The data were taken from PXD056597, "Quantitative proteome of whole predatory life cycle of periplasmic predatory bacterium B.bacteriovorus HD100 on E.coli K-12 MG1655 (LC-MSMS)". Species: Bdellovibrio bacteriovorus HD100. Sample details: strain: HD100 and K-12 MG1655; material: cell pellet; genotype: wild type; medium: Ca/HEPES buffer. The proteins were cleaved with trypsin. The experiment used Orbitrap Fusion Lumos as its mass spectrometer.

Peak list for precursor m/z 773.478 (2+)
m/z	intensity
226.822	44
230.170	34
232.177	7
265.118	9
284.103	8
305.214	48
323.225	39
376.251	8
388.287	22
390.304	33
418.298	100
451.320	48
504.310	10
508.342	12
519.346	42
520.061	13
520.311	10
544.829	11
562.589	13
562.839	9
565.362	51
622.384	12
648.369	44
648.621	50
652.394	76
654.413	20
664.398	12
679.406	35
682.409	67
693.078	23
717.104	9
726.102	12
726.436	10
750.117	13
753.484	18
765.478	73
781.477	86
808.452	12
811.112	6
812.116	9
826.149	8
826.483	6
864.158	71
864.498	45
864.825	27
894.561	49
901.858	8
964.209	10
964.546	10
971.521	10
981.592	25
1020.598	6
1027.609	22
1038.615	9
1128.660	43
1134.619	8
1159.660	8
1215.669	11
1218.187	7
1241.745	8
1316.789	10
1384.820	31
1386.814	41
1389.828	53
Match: [TMTpro]-ITYVISGGK[TMTpro] (near certain)
Calculated monoisotopic mass: 1544.9423 Da
Share of listed intensity explained: 50%
Bonds covered: 8 of 8
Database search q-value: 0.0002
Protein match: Putative disulphide-isomerase (Bd1341, Q6MNB8)
Location: 100-108
Protein's organism: Bdellovibrio bacteriovorus
Marked peaks: 451.320 = y1, 508.342 = y2, 565.362 = y3, 652.394 = y4, 765.478 = y5, 1027.609 = y7, 1128.660 = y8, 418.298 = b1, 519.346 = b2, 682.409 = b3, 781.477 = b4, 894.561 = b5, 981.592 = b6, 1038.615 = b7, 664.398 = b3-H2O, 1020.598 = b7-H2O, 390.304 = a1, 654.413 = a3, 753.484 = a4, 265.118 = int(TY), 305.214 = cleaved tag